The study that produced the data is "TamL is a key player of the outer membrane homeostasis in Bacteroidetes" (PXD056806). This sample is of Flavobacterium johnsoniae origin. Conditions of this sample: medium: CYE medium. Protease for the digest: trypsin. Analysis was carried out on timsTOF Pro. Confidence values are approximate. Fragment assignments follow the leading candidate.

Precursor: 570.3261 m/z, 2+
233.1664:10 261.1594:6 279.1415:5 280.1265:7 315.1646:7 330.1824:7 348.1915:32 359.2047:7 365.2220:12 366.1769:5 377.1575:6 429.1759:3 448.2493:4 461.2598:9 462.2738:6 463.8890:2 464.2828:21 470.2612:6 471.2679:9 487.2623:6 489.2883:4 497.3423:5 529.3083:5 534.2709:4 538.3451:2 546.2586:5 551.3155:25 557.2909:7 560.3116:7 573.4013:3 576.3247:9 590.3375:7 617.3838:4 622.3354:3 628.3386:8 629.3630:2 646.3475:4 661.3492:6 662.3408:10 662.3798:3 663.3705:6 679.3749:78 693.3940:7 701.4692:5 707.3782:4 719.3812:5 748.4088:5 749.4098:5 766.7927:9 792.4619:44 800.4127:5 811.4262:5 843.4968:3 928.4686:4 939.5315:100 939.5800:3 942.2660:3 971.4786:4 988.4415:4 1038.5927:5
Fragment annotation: 365.2220 [y3 +AFK] | 464.2828 [y4 +V] | 551.3155 [y5 +S] | 679.3749 [y6 +Q] | 792.4619 [y7 +L] | 939.5315 [y8 +F] | 470.2612 [y8++] | 1038.5927 [y9 +V] | 348.1915 [b3 +TVF] | 662.3408 [y6-NH3] | 461.2598 [y8-H2O++] | 330.1824 [b3-H2O] | 233.1664 [int FL-CO] | 261.1594 [int FL] | 315.1646 [int QSV]
Possible peptides:
- TVFLQSVAFK | firm
Modifications: none | Theoretical neutral mass: 1138.6386 Da | Mass error: -0.9 ppm | Intensity explained: 63% | Bond coverage: 7 of 9 | Termini: one end was not made by the enzyme | Order not fixed by the main ion series: A8-K10